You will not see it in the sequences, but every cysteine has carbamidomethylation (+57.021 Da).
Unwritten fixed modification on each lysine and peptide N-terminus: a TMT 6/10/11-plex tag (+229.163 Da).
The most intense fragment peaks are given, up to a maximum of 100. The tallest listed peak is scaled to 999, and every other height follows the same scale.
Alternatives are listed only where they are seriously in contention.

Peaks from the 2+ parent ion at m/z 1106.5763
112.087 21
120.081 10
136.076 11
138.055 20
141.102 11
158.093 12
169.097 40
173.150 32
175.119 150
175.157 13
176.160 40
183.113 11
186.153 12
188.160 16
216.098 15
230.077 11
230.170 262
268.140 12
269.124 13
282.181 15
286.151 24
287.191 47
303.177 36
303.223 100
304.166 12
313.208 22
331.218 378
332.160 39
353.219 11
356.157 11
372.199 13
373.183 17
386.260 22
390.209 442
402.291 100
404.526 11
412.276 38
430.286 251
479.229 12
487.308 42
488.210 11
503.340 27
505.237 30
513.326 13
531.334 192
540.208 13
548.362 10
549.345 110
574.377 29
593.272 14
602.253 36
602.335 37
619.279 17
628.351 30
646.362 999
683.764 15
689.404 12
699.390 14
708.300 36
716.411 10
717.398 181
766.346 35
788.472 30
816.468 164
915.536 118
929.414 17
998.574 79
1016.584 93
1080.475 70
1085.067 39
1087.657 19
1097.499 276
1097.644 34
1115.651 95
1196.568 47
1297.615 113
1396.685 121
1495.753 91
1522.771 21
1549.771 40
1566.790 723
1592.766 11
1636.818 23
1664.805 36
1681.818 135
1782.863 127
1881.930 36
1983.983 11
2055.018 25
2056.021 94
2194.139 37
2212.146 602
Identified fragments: 175.119 y1 +R, 303.177 y2 +Q, 390.209 y3 +S, 505.237 y4 +D, 619.279 y5 +N, 766.346 y6 +F, 929.414 y7 +Y, 1097.499 y9 +PA, 1196.568 y10 +V, 1297.615 y11 +T, 1396.685 y12 +V, 1495.753 y13 +V, 1566.790 y14 +A, 1681.818 y15 +N[Deamidated], 1782.863 y16 +T, 1881.930 y17 +V, 331.218 b1 +T, 430.286 b2 +V, 531.334 b3 +T, 646.362 b4 +N[Deamidated], 717.398 b5 +A, 816.468 b6 +V, 915.536 b7 +V, 1016.584 b8 +T, 1115.651 b9 +V, 158.093 y1-NH3, 286.151 y2-NH3, 372.199 y3-H2O, 373.183 y3-NH3, 488.210 y4-NH3, 602.253 y5-NH3, 1080.475 y9-NH3, 1549.771 y14-NH3, 1664.805 y15-NH3, 412.276 b2-H2O, 513.326 b3-H2O, 628.351 b4-H2O, 699.390 b5-H2O, 998.574 b8-H2O, 1097.644 b9-H2O, 303.223 a1, 402.291 a2, 503.340 a3, 689.404 a5, 788.472 a6, 1087.657 a9, 2212.146 precursor, 141.102 int. PA-CO, 169.097 int. PA, 216.098 int. SQ, 230.077 int. ND, 332.160 int. PAY, 479.229 int. PAYF, 540.208 int. YFND, 593.272 int. PAYFN, 708.300 int. PAYFND, 112.087 imm(R-NH3), 120.081 imm(F), 136.076 imm(Y), 230.170 cleaved tag
Proposed sequence: TVTN[Deamidated]AVVTVPAYFNDSQR (prob. 99%)
Theoretical neutral mass: 2211.1375 Da; Error: +0.3 ppm; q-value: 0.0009; Source protein: Heat shock cognate 71 kDa protein (HSPA8, P11142); Order not shown by the fragments: P10-A11

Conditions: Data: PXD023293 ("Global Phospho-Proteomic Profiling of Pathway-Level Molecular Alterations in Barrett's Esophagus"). Species of origin: Homo sapiens. The sample: material: esophageal biopsy; multiplexed: Barrett's esophagus, paired adjacent normal and non-Barrett's control biopsies. The peptides result from digestion with trypsin. Instrument used: Q Exactive HF-X. Where isotope peaks gave a fragment's charge, it was converted to its singly charged m/z.